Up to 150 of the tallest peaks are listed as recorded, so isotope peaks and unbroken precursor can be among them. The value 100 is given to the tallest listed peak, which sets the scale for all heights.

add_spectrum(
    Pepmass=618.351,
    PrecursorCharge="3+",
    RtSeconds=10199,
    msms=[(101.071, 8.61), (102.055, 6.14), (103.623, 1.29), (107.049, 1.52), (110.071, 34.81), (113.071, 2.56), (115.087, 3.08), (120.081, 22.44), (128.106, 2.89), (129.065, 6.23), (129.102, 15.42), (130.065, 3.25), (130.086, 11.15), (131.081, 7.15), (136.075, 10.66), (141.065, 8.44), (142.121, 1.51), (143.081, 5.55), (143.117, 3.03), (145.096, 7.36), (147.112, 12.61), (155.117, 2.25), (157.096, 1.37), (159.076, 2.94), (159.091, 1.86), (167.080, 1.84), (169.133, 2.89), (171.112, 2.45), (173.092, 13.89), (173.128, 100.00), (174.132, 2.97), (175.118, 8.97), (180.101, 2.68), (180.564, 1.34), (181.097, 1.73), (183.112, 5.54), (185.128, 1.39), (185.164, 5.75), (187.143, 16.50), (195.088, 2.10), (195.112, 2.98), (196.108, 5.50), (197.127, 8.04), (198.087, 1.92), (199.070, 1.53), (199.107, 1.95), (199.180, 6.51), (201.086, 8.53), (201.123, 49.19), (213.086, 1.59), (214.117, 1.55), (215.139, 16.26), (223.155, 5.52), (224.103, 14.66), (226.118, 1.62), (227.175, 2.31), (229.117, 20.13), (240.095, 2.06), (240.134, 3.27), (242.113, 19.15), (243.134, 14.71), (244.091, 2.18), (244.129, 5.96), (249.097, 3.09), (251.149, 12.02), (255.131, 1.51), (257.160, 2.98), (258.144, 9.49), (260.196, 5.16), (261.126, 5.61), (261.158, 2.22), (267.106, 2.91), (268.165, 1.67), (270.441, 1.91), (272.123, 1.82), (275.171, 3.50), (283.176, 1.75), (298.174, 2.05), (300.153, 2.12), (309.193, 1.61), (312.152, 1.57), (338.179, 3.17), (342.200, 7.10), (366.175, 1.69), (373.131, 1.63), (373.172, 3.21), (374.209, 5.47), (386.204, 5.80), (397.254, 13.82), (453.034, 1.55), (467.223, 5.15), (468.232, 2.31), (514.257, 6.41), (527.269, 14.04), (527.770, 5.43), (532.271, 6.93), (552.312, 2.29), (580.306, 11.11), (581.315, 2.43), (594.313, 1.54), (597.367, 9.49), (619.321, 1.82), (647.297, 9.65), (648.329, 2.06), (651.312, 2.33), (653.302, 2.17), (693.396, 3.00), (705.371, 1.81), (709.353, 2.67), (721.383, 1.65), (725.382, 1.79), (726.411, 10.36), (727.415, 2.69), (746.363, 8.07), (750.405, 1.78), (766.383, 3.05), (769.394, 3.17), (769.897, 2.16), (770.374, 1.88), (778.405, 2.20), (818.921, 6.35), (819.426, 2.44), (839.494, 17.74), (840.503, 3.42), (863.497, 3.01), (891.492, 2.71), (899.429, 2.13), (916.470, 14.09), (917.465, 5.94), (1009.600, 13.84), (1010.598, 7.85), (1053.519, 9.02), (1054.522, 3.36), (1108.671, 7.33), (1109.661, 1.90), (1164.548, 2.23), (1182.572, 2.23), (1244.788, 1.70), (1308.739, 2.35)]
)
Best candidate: GTTLTAAEVGIIESIHLK (confidence 99%)
Modified residues: none
Explained intensity: 26%
Cleavages seen: 10 of 17
Organism: Homo sapiens
Measured neutral mass: 1852.031 Da
Marked peaks: 102.06 -> imm. E, 110.07 -> imm. H, 129.10 -> y1-18, 130.09 -> y1-17, 131.08 -> a2, 141.07 -> b2-18, 147.11 -> y1, 159.08 -> b2, 226.12 -> internal-TAA-18, 242.11 -> b3-18, 244.13 -> internal-TAA, 260.20 -> y2, 272.12 -> internal-AAE, 300.15 -> internal-AEV, 338.18 -> internal-SIH, 373.17 -> internal-TAAE, 397.25 -> y3, 467.22 -> internal-ESIH, 597.37 -> y5, 726.41 -> y6, 727.42 -> y6 M+1, 839.49 -> y7, 840.50 -> y7 M+1, 1009.60 -> y9, 1010.60 -> y9 M+1, 1108.67 -> y10, 1308.74 -> y12

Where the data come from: The sample analysed here came from Homo sapiens. Experimental condition: strain: HUVEC (primary human umbilical vein endothelial cells); material: endothelial cells; treatment: interleukin 1-beta; extract: nuclear protein fraction; method: label-free DDA, Q Exactive. Protease used: trypsin. The fragments were produced by HCD.